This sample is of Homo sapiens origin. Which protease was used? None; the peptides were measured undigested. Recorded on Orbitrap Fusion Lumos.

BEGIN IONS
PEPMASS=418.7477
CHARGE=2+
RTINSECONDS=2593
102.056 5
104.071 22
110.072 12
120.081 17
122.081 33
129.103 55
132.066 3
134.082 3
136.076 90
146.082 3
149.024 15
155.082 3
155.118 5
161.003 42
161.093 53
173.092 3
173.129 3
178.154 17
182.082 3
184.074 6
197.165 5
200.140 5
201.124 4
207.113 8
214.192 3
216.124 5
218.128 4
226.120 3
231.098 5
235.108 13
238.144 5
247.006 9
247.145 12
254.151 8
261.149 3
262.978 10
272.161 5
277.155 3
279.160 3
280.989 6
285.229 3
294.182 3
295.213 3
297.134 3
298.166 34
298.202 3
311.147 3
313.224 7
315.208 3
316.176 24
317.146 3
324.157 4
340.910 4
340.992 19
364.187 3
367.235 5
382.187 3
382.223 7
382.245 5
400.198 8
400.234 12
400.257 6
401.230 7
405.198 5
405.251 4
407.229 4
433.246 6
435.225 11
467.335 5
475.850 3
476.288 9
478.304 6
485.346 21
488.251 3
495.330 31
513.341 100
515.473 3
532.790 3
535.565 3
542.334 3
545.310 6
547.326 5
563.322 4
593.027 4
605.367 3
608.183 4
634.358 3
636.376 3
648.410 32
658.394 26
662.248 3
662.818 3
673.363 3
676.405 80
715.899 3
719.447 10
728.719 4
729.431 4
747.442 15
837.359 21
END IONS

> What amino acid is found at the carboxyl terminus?
Alanine [A].

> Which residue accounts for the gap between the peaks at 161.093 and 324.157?
The step is 163.064; tyrosine (Y) has residue mass 163.063 and matches it.

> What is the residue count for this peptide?
8 amino acid residues.

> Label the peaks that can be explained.
513.341 is b5; 136.076 is imm(Y); 676.405 is b6; 161.093 is y2; 648.410 is a6; 495.330 is b5-H2O; 658.394 is b6-H2O; 485.346 is a5; 747.442 is b7; 435.225 is int(ASIY); 719.447 is a7; 254.151 is int(LAS-H2O); 313.224 is b3; 400.257 is b4; 272.161 is int(LAS); 382.245 is b4-H2O; 729.431 is b7-H2O; 324.157 is y3; 214.192 is a2; 295.213 is b3-H2O; 285.229 is a3; 364.187 is int(SIY)

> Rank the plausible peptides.
KLASIYAA (confident)

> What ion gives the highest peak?
m/z: 513.341 | Ion: b5 | Description: the first 5 residues (KLASI), charge 1+

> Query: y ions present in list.
y2 and y3.

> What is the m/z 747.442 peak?
m/z 747.442 is due to b7, that is, the first 7 residues (KLASIYA), charge 1+.